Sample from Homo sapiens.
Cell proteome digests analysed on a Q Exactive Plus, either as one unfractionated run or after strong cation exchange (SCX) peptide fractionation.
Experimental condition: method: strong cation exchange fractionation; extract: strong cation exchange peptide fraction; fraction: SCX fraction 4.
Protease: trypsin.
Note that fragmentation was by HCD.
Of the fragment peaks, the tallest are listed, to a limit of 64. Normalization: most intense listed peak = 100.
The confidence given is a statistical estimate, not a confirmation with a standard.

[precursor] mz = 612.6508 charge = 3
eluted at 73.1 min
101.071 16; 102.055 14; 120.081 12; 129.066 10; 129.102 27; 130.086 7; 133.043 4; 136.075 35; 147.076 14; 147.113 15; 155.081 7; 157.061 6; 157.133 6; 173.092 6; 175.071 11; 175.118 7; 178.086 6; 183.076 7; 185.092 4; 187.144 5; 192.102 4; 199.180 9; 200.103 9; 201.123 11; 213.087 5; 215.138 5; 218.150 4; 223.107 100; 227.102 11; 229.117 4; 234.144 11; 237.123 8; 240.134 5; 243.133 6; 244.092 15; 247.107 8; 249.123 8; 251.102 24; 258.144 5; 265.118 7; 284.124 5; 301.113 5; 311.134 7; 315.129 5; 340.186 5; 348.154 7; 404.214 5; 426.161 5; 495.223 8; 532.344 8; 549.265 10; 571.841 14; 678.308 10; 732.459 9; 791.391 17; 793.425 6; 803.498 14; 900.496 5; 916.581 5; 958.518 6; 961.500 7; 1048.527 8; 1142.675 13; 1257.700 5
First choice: SYEAQDPEIASLSGKLK
Confidence in the match: almost certain, 99%
Mods: none
Chemical formula: C80H130N20O29
Precursor mass error: -0.4 ppm
Intensity explained: 50%
Bonds covered: 8 of 16
Protein match: Protein C10 (C12orf57, Q99622)
Residues: 87-103
Observed mass: 1834.931 Da
Ions assigned: 101.071 imm(Q) | 102.055 imm(E) | 129.102 y1-H2O | 130.086 y1-NH3 | 136.075 imm(Y) | 147.113 y1 | 223.107 a2 | 240.134 int. LSG-H2O | 251.102 b2 | 258.144 int. LSG | 315.129 int. AQD | 340.186 int. PEI | 532.344 y5 | 571.841 y11++ | 732.459 y7 | 793.425 y15++ | 803.498 y8 | 916.581 y9 | 1142.675 y11 | 1257.700 y12